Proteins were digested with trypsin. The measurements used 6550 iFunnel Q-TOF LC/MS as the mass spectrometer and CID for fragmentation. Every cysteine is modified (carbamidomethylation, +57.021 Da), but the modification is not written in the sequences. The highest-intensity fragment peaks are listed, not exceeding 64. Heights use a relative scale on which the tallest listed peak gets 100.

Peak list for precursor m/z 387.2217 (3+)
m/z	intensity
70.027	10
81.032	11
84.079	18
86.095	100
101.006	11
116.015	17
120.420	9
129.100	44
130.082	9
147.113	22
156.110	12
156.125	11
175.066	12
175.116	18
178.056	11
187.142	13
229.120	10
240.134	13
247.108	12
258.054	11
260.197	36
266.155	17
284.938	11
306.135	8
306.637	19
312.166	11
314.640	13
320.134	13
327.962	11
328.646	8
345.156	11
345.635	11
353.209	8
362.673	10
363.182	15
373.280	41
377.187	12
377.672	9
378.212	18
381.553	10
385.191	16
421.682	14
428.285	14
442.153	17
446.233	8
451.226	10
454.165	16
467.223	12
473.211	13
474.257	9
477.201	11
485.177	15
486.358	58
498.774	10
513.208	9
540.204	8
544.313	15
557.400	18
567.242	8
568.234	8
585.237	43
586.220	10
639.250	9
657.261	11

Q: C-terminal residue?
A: Lysine, symbol K.

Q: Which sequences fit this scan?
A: EKACNALLLK (confidence 99%)

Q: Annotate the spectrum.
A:
* 86.095 = immonium L/I
* 129.100 = y(1)-H2O
* 147.113 = y(1)
* 187.142 = y(3)^2
* 240.134 = b(2)-H2O
* 260.197 = y(2)
* 328.646 = b(6)-H2O^2
* 373.280 = y(3)
* 381.553 = precursor-NH3^3
* 385.191 = b(7)-H2O^2
* 486.358 = y(4)
* 557.400 = y(5)
* 585.237 = b(5)-H2O
* 586.220 = b(5)-NH3
* 657.261 = b(6)-NH3

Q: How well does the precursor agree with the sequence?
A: The m/z calculates to 387.2216, so the error is +0.2 ppm.